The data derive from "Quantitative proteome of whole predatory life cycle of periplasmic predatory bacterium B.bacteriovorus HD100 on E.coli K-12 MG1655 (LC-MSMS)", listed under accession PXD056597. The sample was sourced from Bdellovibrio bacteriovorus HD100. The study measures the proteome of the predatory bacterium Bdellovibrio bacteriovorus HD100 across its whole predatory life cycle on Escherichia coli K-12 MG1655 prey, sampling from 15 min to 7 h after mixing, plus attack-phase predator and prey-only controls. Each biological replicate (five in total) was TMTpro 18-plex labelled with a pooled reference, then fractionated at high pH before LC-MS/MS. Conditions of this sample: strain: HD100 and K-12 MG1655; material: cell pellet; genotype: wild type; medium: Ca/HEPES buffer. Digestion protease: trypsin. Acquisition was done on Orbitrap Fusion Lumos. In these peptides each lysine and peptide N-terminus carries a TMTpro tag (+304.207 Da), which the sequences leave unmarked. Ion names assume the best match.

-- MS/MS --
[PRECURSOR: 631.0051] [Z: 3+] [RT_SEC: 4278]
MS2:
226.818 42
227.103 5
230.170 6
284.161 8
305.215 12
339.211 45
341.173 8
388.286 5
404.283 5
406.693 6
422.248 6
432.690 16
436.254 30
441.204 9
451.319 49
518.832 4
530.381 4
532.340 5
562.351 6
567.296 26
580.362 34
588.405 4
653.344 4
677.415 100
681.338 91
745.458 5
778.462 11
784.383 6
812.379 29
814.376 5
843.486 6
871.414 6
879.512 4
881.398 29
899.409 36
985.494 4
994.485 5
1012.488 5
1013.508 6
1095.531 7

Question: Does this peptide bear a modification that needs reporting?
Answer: No, none.

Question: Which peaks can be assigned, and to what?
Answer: y3 at 677.415 | b3 at 681.338 | y1 at 451.319 | y3²⁺ at 339.211 | b5 at 899.409 | y2 at 580.362 | b1 at 436.254 | b4 at 812.379 | b5-H2O at 881.398 | b2 at 567.296 | whole tag at 305.215 | y4 at 778.462 | b7-H2O at 1095.531 | a4 at 784.383 | y2-H2O at 562.351 | a5 at 871.414 | PE internal at 227.103 | b6-H2O at 994.485 | b6 at 1012.488 | y5 at 879.512 | a3 at 653.344

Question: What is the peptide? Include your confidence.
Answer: MMNMSLTTPEK (near certain)

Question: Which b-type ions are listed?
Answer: b1, b2, b3, b4, b5 and b6.

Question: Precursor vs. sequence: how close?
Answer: By calculation the m/z is 631.0043, which means an error of +1.3 ppm.

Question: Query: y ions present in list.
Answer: y1, y2, y3, y4 and y5.